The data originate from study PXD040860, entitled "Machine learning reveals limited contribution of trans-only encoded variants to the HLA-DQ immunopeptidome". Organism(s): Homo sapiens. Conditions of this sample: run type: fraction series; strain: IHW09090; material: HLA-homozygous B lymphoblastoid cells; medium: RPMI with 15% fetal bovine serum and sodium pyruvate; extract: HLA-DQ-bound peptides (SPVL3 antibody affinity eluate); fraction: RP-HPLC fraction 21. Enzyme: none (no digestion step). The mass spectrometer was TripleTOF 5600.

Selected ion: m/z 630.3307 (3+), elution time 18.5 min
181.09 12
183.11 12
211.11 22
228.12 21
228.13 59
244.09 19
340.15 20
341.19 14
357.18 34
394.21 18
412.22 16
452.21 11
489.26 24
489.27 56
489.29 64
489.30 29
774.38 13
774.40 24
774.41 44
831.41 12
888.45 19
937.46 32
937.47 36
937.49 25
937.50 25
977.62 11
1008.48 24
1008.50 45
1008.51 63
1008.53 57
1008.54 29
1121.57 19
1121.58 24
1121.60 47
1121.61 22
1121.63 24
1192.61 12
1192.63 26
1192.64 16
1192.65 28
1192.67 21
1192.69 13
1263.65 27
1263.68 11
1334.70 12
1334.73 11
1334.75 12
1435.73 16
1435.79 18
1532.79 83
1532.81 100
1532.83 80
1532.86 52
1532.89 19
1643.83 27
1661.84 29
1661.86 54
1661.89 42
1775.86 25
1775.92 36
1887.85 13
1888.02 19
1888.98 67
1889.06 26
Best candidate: INEPTAAAIAYGLDKREG
Est. probability: 99%
Modified residues: none | Error: +0.7 ppm | Matched intensity: 40% | Bonds covered: 13 of 17 | From protein: Endoplasmic reticulum chaperone BiP (HSPA5, P11021) | Species: Homo sapiens
What each peak is: 181.09 = y3++, 211.11 = b2-NH3, 228.13 = b2, 340.15 = b3-NH3, 357.18 = b3, 412.22 = internal PTAAA, 489.27 = y4, 774.41 = y7, 888.45 = y17++, 937.47 = y8, 1008.51 = y9, 1121.60 = y10, 1192.63 = y11, 1263.68 = y12, 1334.70 = y13, 1435.73 = y14, 1532.81 = y15, 1643.83 = y16-H2O, 1661.86 = y16, 1775.92 = y17, 1888.98 = p